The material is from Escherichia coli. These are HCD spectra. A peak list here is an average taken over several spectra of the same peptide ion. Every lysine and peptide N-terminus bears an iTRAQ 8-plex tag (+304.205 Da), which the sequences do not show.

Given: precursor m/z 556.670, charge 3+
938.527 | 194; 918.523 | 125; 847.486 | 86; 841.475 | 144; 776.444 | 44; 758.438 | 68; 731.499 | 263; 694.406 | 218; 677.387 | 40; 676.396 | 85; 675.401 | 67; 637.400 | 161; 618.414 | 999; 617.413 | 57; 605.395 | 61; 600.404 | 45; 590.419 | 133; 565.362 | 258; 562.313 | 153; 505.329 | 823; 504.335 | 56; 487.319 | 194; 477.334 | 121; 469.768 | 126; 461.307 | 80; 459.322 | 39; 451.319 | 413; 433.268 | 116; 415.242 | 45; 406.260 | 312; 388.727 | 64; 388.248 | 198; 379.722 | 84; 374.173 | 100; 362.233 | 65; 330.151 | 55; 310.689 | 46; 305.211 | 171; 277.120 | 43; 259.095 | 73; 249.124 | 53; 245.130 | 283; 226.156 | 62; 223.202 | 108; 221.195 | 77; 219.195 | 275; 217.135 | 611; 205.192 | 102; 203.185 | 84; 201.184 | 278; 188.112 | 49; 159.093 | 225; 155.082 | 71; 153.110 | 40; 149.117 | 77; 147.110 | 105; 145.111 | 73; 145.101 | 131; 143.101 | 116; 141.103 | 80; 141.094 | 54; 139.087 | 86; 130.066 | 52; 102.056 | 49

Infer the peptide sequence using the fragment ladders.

The 3+ precursor ion, m/z 556.670, has neutral mass 1666.988 Da.

Starting from a proton (1.007), the b series reads from the N-terminus:
b1 433.268: +432.261 = Q with the terminal +304.21
b2 562.313: +129.045 = E
b3 675.401: +113.088 = L/I
b4 776.444: +101.043 = T
b5 847.486: +71.042 = A
b6 918.523: +71.037 = A
From the last b ion to the whole peptide (MH+, less water): 731.46 = an unresolved gap

Reading, N- to C-terminus: QELTAA[731.46 Da] (unresolved stretches are given as masses). L = Leu or Ile.

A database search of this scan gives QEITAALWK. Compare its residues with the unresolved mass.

LWK(itraq8) weighs 731.464, for the gap of 731.46.
Its calculated mass is 1666.987 Da, and the precursor gives 1666.988.

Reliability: confident
Peak labels:
102.056: E immonium
159.093: W immonium
305.211: tag ion
310.689: y2-NH3++
433.268: b1+
451.319: y1+
562.313: b2+
637.400: y2+
675.401: b3+
758.438: b4-H2O+
776.444: b4+
847.486: b5+
918.523: b6+